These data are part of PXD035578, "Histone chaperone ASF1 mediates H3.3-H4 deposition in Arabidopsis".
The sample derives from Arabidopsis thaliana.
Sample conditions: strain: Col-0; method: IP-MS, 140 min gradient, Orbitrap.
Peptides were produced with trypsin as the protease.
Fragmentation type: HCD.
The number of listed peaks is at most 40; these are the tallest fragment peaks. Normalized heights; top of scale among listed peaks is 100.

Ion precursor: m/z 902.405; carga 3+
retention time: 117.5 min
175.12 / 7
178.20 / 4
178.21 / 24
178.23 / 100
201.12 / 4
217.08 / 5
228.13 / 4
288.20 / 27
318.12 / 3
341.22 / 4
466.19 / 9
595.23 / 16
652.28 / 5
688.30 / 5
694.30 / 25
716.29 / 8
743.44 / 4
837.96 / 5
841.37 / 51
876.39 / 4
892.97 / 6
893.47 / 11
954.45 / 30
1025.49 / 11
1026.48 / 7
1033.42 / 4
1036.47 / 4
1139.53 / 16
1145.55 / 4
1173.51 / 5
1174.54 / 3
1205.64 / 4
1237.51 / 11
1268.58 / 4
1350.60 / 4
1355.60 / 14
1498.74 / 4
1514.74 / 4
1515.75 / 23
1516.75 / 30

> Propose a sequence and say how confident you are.
GC(+57.02)TM(+15.99)LHPGYGFLSENALFVEMC(+57.02)R (confidence 0.99)

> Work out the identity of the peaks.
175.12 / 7 y1
178.20 / 4 ?
178.21 / 24 ?
178.23 / 100 ?
201.12 / 4 internal LS
217.08 / 5 internal SE
228.13 / 4 ?
288.20 / 27 ?
318.12 / 3 y2-NH3
341.22 / 4 ?
466.19 / 9 y3
595.23 / 16 y4
652.28 / 5 b6-CH4SO
688.30 / 5 a6
694.30 / 25 y5
716.29 / 8 b6
743.44 / 4 ?
837.96 / 5 ?
841.37 / 51 y6
876.39 / 4 ?
892.97 / 6 ?
893.47 / 11 ?
954.45 / 30 y7
1025.49 / 11 y8
1026.48 / 7 ?
1033.42 / 4 b9
1036.47 / 4 ?
1139.53 / 16 y9
1145.55 / 4 ?
1173.51 / 5 b11-CH4SO
1174.54 / 3 ?
1205.64 / 4 ?
1237.51 / 11 b11
1268.58 / 4 y10
1350.60 / 4 b12
1355.60 / 14 y11
1498.74 / 4 ?
1514.74 / 4 ?
1515.75 / 23 ?
1516.75 / 30 ?